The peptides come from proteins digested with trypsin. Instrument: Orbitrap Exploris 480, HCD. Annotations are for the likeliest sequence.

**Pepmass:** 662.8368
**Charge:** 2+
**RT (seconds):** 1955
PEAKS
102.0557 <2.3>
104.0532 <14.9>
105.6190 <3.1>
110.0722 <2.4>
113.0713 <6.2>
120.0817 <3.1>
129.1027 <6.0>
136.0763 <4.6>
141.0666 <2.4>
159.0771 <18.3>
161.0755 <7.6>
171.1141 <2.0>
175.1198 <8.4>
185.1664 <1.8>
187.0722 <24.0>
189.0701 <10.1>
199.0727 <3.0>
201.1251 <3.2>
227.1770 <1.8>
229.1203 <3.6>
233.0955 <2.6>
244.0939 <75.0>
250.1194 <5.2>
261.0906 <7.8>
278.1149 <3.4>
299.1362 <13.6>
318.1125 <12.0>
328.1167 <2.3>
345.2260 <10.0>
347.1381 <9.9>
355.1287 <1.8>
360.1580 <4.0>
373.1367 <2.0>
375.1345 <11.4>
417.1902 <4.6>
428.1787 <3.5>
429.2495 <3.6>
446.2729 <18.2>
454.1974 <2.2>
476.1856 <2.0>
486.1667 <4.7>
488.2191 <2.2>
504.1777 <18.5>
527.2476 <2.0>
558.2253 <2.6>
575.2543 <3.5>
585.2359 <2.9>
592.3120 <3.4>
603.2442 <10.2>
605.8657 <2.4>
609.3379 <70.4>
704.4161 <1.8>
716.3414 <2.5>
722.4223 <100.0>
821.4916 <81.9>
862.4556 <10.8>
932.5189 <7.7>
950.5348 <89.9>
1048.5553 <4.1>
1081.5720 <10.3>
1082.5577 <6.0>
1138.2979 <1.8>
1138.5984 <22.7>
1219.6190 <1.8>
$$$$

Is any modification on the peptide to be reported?
No, none to report.

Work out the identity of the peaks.
y1 +R (175.12), y3 +GL (345.23), y4 +T (446.27), y5 +Y (609.34), y6 +I (722.42), y7 +V (821.49), y8 +E (950.53), y9 +M (1081.57), y10 +G (1138.60), b2 +DA (187.07), b3 +G (244.09), b4 +M (375.13), b5 +E (504.18), b6 +V (603.24), y4-NH3 (429.25), y5-NH3 (592.31), y6-H2O (704.42), y8-H2O (932.52), b5-H2O (486.17), b6-H2O (585.24), a2 (159.08), a4 (347.14), a5 (476.19), a6 (575.25), internal GM-CO (161.08), internal GL (171.11), internal GM (189.07), internal EV-CO (201.13), internal EV (229.12), internal ME-CO (233.10), internal ME (261.09), internal GME (318.11), internal MEV (360.16), Imm-E (102.06), Imm-M (104.05), Imm-Y (136.08)

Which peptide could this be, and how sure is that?
DAGMEVIYTGLR
ID confidence: high

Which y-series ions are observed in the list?
y1, y3, y4, y5, y6, y7, y8, y9 and y10.

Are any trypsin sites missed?
Missed sites: 0.